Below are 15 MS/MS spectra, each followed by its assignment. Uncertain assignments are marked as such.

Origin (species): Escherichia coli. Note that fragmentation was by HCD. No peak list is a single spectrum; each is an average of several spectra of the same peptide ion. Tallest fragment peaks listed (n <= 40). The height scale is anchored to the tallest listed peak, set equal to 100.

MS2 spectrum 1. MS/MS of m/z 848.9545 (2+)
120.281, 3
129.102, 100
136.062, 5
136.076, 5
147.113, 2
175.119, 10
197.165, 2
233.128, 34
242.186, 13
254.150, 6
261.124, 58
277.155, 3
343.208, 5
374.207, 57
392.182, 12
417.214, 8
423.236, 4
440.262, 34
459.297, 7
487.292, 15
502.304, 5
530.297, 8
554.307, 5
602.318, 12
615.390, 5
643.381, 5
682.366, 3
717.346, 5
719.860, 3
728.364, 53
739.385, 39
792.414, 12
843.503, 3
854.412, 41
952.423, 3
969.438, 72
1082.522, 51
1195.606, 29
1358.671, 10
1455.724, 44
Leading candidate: IKPYLLN(deam)N(deam)GQNPPAR
Confidence: 0.99
Also possible: n/a
Mods: deamidation on N7 and deamidation on N8; Chemical formula: C76H121N21O23
Peaks accounted for: 969.44 is y9+, 261.12 is internal PY, 374.21 is internal PYL, 728.36 is y13++, 1082.52 is y10+, 1455.72 is y13+, 854.41 is y8+, 739.39 is y7+, 233.13 is internal PY-CO, 440.26 is y4+, 1195.61 is y11+, 487.29 is internal PYLL, 242.19 is b2+, 792.41 is y14++, 602.32 is internal PYLLN(deam), 1358.67 is y12+, 175.12 is y1+, 343.21 is y3+, 502.30 is b4+, 136.08 is imm(Y), 717.35 is internal PYLLN(deam)N(deam), 615.39 is b5+, 554.31 is y5+, 423.24 is y4-NH3+, 843.50 is b7+, 682.37 is y6+, 277.16 is internal YL

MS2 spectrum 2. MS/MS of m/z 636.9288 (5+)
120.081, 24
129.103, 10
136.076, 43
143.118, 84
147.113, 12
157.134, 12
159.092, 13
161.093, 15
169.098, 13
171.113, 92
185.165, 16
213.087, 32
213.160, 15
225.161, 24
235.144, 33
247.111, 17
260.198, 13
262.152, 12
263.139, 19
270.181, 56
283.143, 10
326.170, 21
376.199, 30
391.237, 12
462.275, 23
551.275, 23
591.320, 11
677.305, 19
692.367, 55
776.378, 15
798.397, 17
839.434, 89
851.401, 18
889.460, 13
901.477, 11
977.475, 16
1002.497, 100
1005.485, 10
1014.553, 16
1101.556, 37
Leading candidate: IAATLASTGTPAFFVHPAEALHGDLGMIESR
Confidence: 0.60
Also possible: something else - 0.40
Peaks accounted for: 692.37 is y6+, 120.08 is imm(F), 798.40 is y15++, 977.48 is y9+, 157.13 is a2+, 262.15 is y2+

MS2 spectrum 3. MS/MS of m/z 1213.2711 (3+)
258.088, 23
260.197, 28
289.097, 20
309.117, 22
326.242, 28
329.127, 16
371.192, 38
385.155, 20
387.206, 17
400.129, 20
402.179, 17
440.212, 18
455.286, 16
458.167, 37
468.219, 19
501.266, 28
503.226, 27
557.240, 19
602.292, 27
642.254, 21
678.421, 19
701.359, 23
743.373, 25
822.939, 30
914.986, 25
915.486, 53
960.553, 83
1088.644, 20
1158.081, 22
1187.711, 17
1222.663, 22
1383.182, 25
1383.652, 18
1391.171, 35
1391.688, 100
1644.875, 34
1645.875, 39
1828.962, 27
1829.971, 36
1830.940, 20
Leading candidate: IVLEEC(cam)LPN(deam)QQQNQNPSPC(cam)AEVKPNAGYVVLK
Confidence: 0.30
Also possible: IVLEEC(cam)LPNQQQN(deam)QNPSPC(cam)AEVKPNAGYVVLK - 0.30; IVLEEC(cam)LPNQQQNQN(deam)PSPC(cam)AEVKPNAGYVVLK - 0.30
Peaks accounted for (best match): 1391.69 is y25++ iso1, 960.55 is y9+, 915.49 is y17++ iso1, 1645.88 is y15+ iso1, 458.17 is internal PC(cam)AE, 1829.97 is y17+ iso1, 1391.17 is y25++, 1644.88 is y15+, 822.94 is y15++, 260.20 is y2+, 326.24 is b3+, 602.29 is internal PNAGYV, 1828.96 is y17+, 503.23 is internal PNAGY, 914.99 is y17++, 642.25 is internal PSPC(cam)AE, 1088.64 is y10+, 557.24 is internal PC(cam)AEV, 678.42 is y6+, 1187.71 is y11+, 455.29 is b4+, 329.13 is internal PC(cam)A

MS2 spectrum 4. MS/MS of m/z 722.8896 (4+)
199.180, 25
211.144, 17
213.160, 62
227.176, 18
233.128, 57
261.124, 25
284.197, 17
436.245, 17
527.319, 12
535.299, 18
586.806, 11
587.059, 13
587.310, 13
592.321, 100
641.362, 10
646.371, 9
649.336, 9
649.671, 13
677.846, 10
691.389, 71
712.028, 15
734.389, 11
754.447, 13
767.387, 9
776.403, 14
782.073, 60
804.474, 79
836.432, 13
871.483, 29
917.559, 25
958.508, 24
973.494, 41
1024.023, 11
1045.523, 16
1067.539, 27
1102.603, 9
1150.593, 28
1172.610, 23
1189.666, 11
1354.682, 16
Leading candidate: IIGSGVGGITETDATLAAASN(deam)AILVGFNVR
Confidence: 0.90
Also possible: n/a
Mods: deamidation on N21; Chemical formula: C126H210N34O43
Peaks accounted for: 592.32 is y5+, 804.47 is y7+, 691.39 is y6+, 213.16 is internal LV, 917.56 is y8+, 199.18 is a2+, 535.30 is y4+, 227.18 is b2+, 284.20 is b3+, 1354.68 is b15-H2O+, 754.45 is b9+, 527.32 is b6+, 641.36 is b8+

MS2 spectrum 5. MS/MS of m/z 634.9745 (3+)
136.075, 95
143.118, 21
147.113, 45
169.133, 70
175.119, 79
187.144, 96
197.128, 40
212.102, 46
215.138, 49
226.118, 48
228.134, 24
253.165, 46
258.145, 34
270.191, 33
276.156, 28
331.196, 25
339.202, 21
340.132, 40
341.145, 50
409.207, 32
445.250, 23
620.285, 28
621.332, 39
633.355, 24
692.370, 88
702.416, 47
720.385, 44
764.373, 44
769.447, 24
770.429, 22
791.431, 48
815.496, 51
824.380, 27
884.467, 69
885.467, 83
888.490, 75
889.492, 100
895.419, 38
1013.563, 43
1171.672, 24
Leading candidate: IPADHMVLMAGFTAGN(deam)EK
Confidence: 0.90
Also possible: n/a
Mods: deamidation on N16; Chemical formula: C83H131N21O26S2
Peaks accounted for: 147.11 is y1+, 764.37 is b7+, 895.42 is y9+, 258.15 is y2-H2O+, 276.16 is y2+, 620.29 is y6+, 824.38 is y8+

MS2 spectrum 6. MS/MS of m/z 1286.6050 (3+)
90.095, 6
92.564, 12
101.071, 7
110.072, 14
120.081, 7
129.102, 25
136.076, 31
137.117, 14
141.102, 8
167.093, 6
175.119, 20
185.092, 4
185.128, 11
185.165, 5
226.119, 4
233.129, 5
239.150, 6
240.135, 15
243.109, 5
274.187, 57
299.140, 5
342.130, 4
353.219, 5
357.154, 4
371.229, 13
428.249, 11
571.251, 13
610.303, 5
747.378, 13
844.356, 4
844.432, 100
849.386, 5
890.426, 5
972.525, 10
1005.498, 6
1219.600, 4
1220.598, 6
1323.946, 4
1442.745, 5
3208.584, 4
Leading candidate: KEIPDEVHVDPYLC(cam)TYYYEIN(deam)N(deam)QKPPFNDVR
Confidence: 0.60
Also possible: something else - 0.40
Peaks accounted for: 844.43 is y7+, 274.19 is y2+, 136.08 is imm(Y), 175.12 is y1+, 240.14 is b2-H2O+, 110.07 is imm(H), 747.38 is y6+, 371.23 is b3+, 571.25 is internal PPFND, 972.53 is y8+, 101.07 is imm(Q), 120.08 is imm(F), 353.22 is b3-H2O+, 342.13 is internal PDE

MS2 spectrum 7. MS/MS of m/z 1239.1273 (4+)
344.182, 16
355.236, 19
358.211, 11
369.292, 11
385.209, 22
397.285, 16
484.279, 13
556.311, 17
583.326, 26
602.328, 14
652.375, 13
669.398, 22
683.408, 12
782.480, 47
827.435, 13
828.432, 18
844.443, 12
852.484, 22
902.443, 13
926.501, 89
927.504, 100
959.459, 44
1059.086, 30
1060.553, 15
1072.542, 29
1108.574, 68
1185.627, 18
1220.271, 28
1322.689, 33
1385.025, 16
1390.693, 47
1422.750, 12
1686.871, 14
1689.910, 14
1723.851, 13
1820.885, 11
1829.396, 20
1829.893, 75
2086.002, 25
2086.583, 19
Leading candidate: IAVASNIPSDIVPDC(cam)TVVDLSGQILC(cam)PGFIDQHVHLIGGGGEAGPTTR
Confidence: 0.60
Also possible: something else - 0.40
Peaks accounted for: 1829.89 is y35-H2O++, 1108.57 is y22++, 959.46 is y11+, 1322.69 is y14+, 1072.54 is y12+, 669.40 is b7+, 355.24 is b4+, 1185.63 is y13+, 556.31 is b6+, 1686.87 is y17+, 602.33 is y6+, 652.38 is b7-NH3+, 902.44 is y10+

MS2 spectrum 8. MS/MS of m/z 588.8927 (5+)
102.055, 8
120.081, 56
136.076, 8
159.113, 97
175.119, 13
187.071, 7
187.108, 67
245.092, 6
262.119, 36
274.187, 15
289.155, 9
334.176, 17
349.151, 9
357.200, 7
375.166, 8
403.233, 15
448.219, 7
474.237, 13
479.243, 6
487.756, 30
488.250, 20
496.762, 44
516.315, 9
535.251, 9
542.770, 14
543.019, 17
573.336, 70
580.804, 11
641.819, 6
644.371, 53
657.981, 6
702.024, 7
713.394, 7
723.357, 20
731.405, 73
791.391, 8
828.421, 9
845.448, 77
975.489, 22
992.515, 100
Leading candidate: IM(ox)NVLGEPVDM(ox)KGEIGEEERWAIHR
Confidence: 0.90
Also possible: n/a
Mods: oxidation on M2 and oxidation on M11; Chemical formula: C126H202N36O41S2
Peaks accounted for: 723.36 is y18+++, 175.12 is y1+, 474.24 is b4+, 375.17 is b3+, 102.06 is imm(E), 791.39 is y13++, 657.98 is y16+++, 641.82 is y10++

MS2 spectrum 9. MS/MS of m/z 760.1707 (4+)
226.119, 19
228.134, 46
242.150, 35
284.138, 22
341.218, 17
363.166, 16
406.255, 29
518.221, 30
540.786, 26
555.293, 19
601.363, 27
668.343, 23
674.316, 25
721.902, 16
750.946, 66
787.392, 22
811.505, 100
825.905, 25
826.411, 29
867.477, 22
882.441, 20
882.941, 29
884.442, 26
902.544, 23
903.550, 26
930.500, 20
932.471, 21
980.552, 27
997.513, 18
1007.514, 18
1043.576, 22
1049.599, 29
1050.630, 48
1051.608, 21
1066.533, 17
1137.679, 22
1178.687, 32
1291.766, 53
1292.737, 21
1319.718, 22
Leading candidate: IGQVKDEN(deam)ITIVWVPGAYELPLAAGALAK
Confidence: 0.60
Also possible: something else - 0.40
Peaks accounted for: 811.51 is y9+, 406.26 is y9++, 601.36 is y7+, 867.48 is b16-NH3++

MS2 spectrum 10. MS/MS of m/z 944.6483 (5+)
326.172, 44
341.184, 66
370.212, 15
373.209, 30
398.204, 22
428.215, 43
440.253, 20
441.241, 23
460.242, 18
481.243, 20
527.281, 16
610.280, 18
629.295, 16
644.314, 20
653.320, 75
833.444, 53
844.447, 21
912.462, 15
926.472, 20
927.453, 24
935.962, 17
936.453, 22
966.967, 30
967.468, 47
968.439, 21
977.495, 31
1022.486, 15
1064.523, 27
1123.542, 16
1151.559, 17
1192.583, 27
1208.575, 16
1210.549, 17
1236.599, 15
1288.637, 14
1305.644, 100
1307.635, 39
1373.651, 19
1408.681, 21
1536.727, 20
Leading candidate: ISN(deam)STSPTSFVAWGGGAGTTHLN(deam)VQWQPSGGVTEPGSSGSPIYSPEK
Confidence: 0.45
Also possible: ISNSTSPTSFVAWGGGAGTTHLN(deam)VQWQ(deam)PSGGVTEPGSSGSPIYSPEK - 0.10; something else - 0.45
Peaks accounted for (best match): 1305.64 is y13+, 653.32 is y13++, 833.44 is y7+, 967.47 is y20++ iso1, 977.50 is y9+, 373.21 is y3+, 966.97 is y20++, 1064.52 is y10+, 398.20 is internal PSGGV, 644.31 is y13-H2O++, 460.24 is y4+, 1151.56 is y11+, 1208.58 is y12+, 1022.49 is y21-NH3++

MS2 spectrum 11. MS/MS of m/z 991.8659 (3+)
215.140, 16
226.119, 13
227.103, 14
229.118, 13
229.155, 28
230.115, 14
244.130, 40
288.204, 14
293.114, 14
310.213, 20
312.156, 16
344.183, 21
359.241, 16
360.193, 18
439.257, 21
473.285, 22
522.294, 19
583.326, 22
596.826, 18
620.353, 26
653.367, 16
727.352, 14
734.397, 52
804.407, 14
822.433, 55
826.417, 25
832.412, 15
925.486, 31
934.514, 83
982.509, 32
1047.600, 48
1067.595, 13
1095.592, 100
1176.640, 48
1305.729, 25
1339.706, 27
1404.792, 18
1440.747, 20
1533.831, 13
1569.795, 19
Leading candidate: INGSFHAVVGLPLVETYELLSNFNALR
Confidence: 0.99
Also possible: n/a
Mods: none; Chemical formula: C137H213N35O39
Peaks accounted for: 1095.59 is b11+, 934.51 is y8+, 734.40 is y6+, 1176.64 is y10+, 1047.60 is y9+, 982.51 is b10+, 925.49 is b9+, 1339.71 is y11+, 620.35 is y5+, 826.42 is b8+, 1305.73 is b13+, 473.29 is y4+, 439.26 is internal PLVE, 1440.75 is y12+, 310.21 is internal PLV, 1569.80 is y13+, 1404.79 is b14+, 596.83 is b12++, 653.37 is b13++, 359.24 is y3+, 288.20 is y2+, 293.11 is internal YE, 727.35 is b7+, 804.41 is y7-NH3+, 1067.60 is a11+, 1533.83 is b15+, 229.12 is internal VE

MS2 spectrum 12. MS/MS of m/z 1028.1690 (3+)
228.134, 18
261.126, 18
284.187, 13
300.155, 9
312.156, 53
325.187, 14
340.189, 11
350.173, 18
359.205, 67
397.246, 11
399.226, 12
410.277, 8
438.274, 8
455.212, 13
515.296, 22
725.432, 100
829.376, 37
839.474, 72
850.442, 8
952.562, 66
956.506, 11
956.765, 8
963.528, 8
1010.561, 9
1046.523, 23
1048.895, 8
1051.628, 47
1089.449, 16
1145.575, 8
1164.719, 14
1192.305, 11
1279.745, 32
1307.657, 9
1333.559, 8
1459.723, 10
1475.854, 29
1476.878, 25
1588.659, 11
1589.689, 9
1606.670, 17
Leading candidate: IN(deam)PIEDM(ox)PYDEN(deam)GTPVDIVLNPLGVPSR
Confidence: 0.90
Also possible: n/a
Mods: deamidation on N2, oxidation on M7 and deamidation on N12; Chemical formula: C135H212N32O48S
Peaks accounted for: 725.43 is y7+, 839.47 is y8+, 359.21 is y3+, 952.56 is y9+, 312.16 is internal PVD, 1051.63 is y10+, 1279.75 is y12+, 1475.85 is y14+, 1476.88 is y14+ iso1, 515.30 is y5+, 228.13 is internal LN, 261.13 is internal PY, 1164.72 is y11+, 325.19 is internal LNP, 455.21 is internal N(deam)PIE, 340.19 is internal PIE, 438.27 is internal LNPL

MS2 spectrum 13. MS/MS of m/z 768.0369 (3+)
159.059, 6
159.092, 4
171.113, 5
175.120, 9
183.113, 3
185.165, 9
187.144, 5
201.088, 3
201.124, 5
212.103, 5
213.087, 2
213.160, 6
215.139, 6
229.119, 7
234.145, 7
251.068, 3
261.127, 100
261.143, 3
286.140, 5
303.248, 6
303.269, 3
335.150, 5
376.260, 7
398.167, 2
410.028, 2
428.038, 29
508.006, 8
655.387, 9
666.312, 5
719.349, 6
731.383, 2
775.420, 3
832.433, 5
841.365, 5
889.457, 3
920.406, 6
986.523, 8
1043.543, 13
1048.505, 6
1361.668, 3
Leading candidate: ISH(ph)GQVDLSELGPNADELLSK
Confidence: 0.90
Also possible: n/a
Mods: phosphorylation on H3; Chemical formula: C95H157N26O38P
Peaks accounted for: 1043.54 is y10+, 986.52 is y9+, 234.15 is y2+, 201.12 is b2+, 889.46 is y8+, 775.42 is y7+, 183.11 is b2-H2O+

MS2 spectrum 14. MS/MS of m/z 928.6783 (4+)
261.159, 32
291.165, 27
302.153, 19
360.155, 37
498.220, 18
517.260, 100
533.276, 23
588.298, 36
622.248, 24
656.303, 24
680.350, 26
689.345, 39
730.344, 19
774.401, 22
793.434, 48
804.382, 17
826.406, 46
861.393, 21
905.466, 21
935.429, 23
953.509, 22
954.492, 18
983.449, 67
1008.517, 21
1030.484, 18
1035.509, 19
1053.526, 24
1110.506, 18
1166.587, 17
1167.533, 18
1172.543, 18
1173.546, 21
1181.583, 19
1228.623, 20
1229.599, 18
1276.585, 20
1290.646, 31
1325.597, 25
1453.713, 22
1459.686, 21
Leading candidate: IFAN(deam)PHLPGIDDYYEPFDFDYQNLHTAPEGSK
Confidence: 0.60
Also possible: IFANPHLPGIDDYYEPFDFDYQN(deam)LHTAPEGSK - 0.25
Peaks accounted for (best match): 517.26 is y5+, 983.45 is y17++, 826.41 is y8+, 689.35 is y7+, 360.16 is internal PFD, 588.30 is y6+, 261.16 is b2+, 291.17 is y3+, 1053.53 is y10+, 622.25 is internal PFDFD, 861.39 is y15++, 1459.69 is y13+, 730.34 is y13++, 1181.58 is y11+, 498.22 is internal PGIDD

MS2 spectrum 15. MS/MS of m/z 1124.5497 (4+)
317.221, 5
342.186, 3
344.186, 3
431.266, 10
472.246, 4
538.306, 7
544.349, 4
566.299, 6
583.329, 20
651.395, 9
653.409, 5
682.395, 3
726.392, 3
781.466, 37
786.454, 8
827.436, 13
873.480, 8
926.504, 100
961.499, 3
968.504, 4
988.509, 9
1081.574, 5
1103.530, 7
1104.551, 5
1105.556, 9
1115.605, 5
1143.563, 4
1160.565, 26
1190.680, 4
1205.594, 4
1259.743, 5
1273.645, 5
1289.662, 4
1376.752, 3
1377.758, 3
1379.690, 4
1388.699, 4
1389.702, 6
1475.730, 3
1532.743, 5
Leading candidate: IKYFVPITDLWGGQLSYIGFTN(deam)FDWGSDLGDDSGNAINGIK
Confidence: 0.90
Also possible: n/a
Mods: deamidation on N22; Chemical formula: C208H300N48O64
Peaks accounted for: 1160.57 is y12+, 431.27 is y4+, 988.51 is y10+, 651.40 is b5+, 873.48 is y9+, 786.45 is y8+, 538.31 is internal KYFV, 1103.53 is y11+, 1389.70 is y14+ iso1, 1273.65 is y13+, 1104.55 is y11+ iso1, 317.22 is y3+, 1532.74 is y16+, 1143.56 is y12-NH3+, 1190.68 is b10+, 1388.70 is y14+, 544.35 is y5+, 1377.76 is b11+ iso1, 726.39 is internal PITDLW, 1376.75 is b11+, 1475.73 is y15+